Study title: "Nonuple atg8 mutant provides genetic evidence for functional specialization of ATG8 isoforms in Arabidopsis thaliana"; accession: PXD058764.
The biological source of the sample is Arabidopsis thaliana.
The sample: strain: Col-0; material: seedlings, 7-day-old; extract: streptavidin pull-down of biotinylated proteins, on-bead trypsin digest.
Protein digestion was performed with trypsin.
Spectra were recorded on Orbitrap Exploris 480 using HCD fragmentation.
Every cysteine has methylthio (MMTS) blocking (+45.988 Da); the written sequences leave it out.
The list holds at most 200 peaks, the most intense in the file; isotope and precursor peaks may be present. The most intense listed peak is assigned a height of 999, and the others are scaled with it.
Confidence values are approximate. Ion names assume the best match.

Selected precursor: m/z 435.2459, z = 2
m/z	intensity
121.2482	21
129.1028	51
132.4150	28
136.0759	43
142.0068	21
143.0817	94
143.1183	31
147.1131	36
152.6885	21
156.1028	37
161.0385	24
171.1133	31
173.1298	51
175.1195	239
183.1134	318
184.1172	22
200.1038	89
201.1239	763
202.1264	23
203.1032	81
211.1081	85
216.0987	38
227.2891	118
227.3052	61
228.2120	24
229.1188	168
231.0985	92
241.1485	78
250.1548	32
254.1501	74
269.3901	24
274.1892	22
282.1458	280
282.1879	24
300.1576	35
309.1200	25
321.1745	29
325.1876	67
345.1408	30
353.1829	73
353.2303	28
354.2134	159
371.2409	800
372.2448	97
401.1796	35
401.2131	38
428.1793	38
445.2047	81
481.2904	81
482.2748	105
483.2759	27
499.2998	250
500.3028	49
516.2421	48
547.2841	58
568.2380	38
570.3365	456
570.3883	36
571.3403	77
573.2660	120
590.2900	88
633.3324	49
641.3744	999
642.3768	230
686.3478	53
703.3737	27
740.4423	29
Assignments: 175.12 is y1, 274.19 is y2, 371.24 is y3, 499.30 is y4, 250.15 is y4++, 570.34 is y5, 641.37 is y6, 740.44 is y7, 229.12 is b2, 300.16 is b3, 353.23 is y3-H2O, 354.21 is y3-NH3, 481.29 is y4-H2O, 482.27 is y4-NH3, 211.11 is b2-H2O, 282.15 is b3-H2O, 353.18 is b4-H2O, 201.12 is a2, 143.08 is int(AA), 143.12 is int(VA-CO), 171.11 is int(VA), 200.10 is int(AQ), 325.19 is int(QPV), 202.13 is a2 isotope, 372.24 is y3 isotope, 483.28 is y4-NH3 isotope, 500.30 is y4 isotope, 571.34 is y5 isotope, 642.38 is y6 isotope
Sequence: EVAAQPVR (prob. 99%)
Chemical formula: C37H64N12O12 | Calculated monoisotopic mass: 868.4767 Da | Intensity explained: 72% | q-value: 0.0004 | Specificity: one end was not made by the enzyme